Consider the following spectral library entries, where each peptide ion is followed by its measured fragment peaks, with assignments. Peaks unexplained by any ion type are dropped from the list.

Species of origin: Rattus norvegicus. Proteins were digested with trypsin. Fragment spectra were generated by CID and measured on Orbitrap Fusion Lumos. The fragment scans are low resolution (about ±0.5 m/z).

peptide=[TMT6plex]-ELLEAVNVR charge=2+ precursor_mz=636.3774
359.22 25 b1
472.18 31 b2
558.33 37 y5
585.50 24 b3
627.38 100 p-H2O²⁺
714.32 45 b4
785.47 27 b5
800.55 26 y7
884.52 24 b6
913.54 39 y8
998.54 20 b7
1097.71 17 b8
Posterior probability: 0.99

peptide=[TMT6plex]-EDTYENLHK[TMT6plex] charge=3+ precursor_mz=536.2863
257.24 29 y2²⁺
313.59 8 y3²⁺
370.81 15 y4²⁺
376.27 49 y1
377.26 7 y1 isotope
474.27 8 b2
513.36 52 y2
514.46 22 y2 isotope
530.67 100 p-H2O³⁺
567.28 13 y7²⁺
575.30 7 b3
616.26 15 b8²⁺
738.35 15 b4
740.45 6 y4
867.37 18 b5
868.42 6 b5 isotope
981.47 23 b6
982.46 13 b6 isotope
1094.48 15 b7
1095.52 9 b7 isotope
Posterior probability: 0.99

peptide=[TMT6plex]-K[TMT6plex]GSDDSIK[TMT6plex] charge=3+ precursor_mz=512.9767
294.33 3 b1²⁺
366.24 4 b3²⁺
376.23 12 y1
423.82 88 b4²⁺
481.21 100 b5²⁺
489.35 5 y2
507.08 26 p-H2O³⁺
524.85 8 b6²⁺
576.37 46 y3
577.38 8 y3 isotope
581.34 7 b7²⁺
673.36 3 y4-H2O
950.49 3 y7
961.57 4 b5
Posterior probability: 0.99

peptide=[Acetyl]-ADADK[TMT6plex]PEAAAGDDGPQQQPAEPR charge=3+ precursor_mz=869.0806
272.25 31 y2
401.19 7 y3
525.95 7 y9²⁺
554.37 9 y10²⁺
569.29 90 y5
570.34 25 y5 isotope
697.39 31 y6
698.33 12 y6 isotope
772.41 41 b5
773.37 11 b5 isotope
825.47 7 y7
851.55 8 b6-H2O
954.90 20 b17²⁺
998.50 7 b7
1010.20 29 b18-H2O²⁺
1018.96 100 b18²⁺
1069.53 12 b8
1103.01 7 b20²⁺
1123.52 7 b9-NH3
1140.59 18 b9
1141.58 6 b9 isotope
1158.83 19 b21-H2O²⁺
1167.86 74 b21²⁺
1211.63 21 b10
1212.61 12 b10 isotope
1383.72 6 b12
1498.78 9 b13
1499.66 6 b13 isotope
1555.80 7 b14
Posterior probability: 0.99

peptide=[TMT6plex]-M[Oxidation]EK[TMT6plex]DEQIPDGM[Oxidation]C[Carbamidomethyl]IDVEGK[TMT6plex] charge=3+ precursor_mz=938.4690
433.28 19 y2
489.80 18 b4²⁺
661.33 28 y4
674.97 55 b7²⁺
733.42 49 y11²⁺
776.43 24 y5
781.01 100 b9²⁺ or y12-H2O²⁺
790.04 16 y12²⁺
889.56 11 y6
1077.21 26 b14²⁺
1126.77 26 b15²⁺
1253.53 35 y9
1348.76 31 b7
1465.70 34 y11
Posterior probability: 0.99